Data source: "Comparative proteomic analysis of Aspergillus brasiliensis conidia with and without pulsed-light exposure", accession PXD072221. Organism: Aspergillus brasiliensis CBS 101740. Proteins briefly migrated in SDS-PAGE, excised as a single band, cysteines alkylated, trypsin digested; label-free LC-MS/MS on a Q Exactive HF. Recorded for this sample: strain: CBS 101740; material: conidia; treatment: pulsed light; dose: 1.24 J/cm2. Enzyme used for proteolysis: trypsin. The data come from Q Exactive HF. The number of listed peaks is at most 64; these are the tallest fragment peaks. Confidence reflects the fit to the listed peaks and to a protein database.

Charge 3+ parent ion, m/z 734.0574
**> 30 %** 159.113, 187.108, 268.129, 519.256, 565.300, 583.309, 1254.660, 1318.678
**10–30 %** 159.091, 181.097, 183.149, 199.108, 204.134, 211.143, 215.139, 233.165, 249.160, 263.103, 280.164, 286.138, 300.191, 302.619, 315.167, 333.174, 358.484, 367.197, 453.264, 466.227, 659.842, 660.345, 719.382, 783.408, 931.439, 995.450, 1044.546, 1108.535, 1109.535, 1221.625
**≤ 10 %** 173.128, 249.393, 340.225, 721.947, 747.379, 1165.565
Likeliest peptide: SVIPTSPTVPLLEM(ox)TVWEGK
ID confidence: 99%
Modified residues: oxidation on M14
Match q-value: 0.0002
Protein match: Nephrocystin 3-like N-terminal domain-containing protein (ASPBRDRAFT_211648, A0A1L9U3L0)
Location: 735-754
Organism: Aspergillus brasiliensis
Observed mass: 2199.150 Da
Order taken from the database: S1-V2, P4-V9, E13-M14, T15-V16, G19-K20
Ions assigned: imm(W) at 159.091, a2 at 159.113, internal PT-H2O at 181.097, internal IP-CO at 183.149, b2 at 187.108, internal PT at 199.108, y2 at 204.134, internal IP at 211.143, internal PTS-H2O at 268.129, internal PTS at 286.138, b3 at 300.191, y3-H2O at 315.167, y3 at 333.174, y4 at 519.256, internal PTSPTV at 583.309, y11^2 at 659.842, y6 at 719.382, y8 at 995.450, y9 at 1108.535, y9+i at 1109.535, y10 at 1221.625, y11 at 1318.678